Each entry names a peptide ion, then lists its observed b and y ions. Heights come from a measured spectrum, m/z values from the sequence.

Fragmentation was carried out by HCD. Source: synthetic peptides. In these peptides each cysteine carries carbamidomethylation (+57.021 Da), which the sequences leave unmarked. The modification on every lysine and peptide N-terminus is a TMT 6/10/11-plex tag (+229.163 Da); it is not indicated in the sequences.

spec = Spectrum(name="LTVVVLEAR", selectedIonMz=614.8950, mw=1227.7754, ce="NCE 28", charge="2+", ms2=[
    (175.119, 160, "y1"),
    (246.156, 1000, "y2"),
    (343.254, 210, "b1"),
    (375.199, 10, "y3"),
    (444.302, 70, "b2"),
    (488.283, 30, "y4"),
    (543.370, 70, "b3"),
    (587.351, 40, "y5"),
    (642.439, 170, "b4"),
    (686.420, 80, "y6"),
    (741.507, 210, "b5"),
    (785.488, 50, "y7"),
    (854.591, 100, "b6"),
    (886.536, 190, "y8"),
    (983.634, 400, "b7"),
    (1054.671, 50, "b8")
])

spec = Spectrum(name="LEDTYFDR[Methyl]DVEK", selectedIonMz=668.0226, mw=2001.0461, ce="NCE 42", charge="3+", ms2=[
    (343.254, 390, "b1"),
    (376.276, 660, "y1"),
    (445.269, 690, "y5²⁺"),
    (472.297, 360, "b2"),
    (502.782, 30, "y6²⁺"),
    (505.318, 590, "y2"),
    (576.317, 20, "y7²⁺"),
    (587.324, 1000, "b3"),
    (604.387, 440, "y3"),
    (642.327, 20, "b8²⁺"),
    (657.848, 50, "y8²⁺"),
    (688.371, 560, "b4"),
    (699.841, 130, "b9²⁺"),
    (708.372, 300, "y9²⁺"),
    (719.414, 440, "y4"),
    (749.375, 30, "b10²⁺"),
    (765.885, 80, "y10²⁺"),
    (813.896, 40, "b11²⁺"),
    (830.407, 100, "y11²⁺"),
    (851.435, 330, "b5"),
    (998.503, 110, "b6"),
    (1113.530, 200, "b7")
])

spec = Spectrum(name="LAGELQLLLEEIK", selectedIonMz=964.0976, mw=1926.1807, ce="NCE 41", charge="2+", ms2=[
    (343.254, 730, "b1"),
    (376.276, 1000, "y1"),
    (414.291, 260, "b2"),
    (471.313, 200, "b3"),
    (489.360, 330, "y2"),
    (600.355, 750, "b4"),
    (618.402, 210, "y3"),
    (713.440, 370, "b5"),
    (747.445, 140, "y4"),
    (841.498, 780, "b6"),
    (860.529, 140, "y5"),
    (954.582, 450, "b7"),
    (973.613, 80, "y6"),
    (1067.666, 190, "b8"),
    (1086.697, 90, "y7"),
    (1180.750, 80, "b9"),
    (1309.793, 80, "b10")
])

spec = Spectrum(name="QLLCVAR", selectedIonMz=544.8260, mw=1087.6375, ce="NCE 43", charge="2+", ms2=[
    (175.119, 1000, "y1"),
    (246.156, 120, "y2"),
    (345.224, 80, "y3"),
    (358.229, 680, "b1"),
    (471.313, 690, "b2"),
    (505.255, 100, "y4"),
    (584.397, 580, "b3"),
    (618.339, 100, "y5"),
    (731.423, 160, "y6"),
    (744.428, 340, "b4"),
    (843.496, 70, "b5")
])

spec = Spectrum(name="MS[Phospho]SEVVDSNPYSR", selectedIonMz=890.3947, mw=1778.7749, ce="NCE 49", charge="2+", ms2=[
    (175.119, 1000, "y1"),
    (262.151, 330, "y2"),
    (361.211, 600, "b1"),
    (425.214, 70, "y3"),
    (469.222, 50, "y8²⁺"),
    (522.267, 410, "y4"),
    (723.342, 450, "y6"),
    (744.284, 110, "b4"),
    (838.369, 60, "y7")
])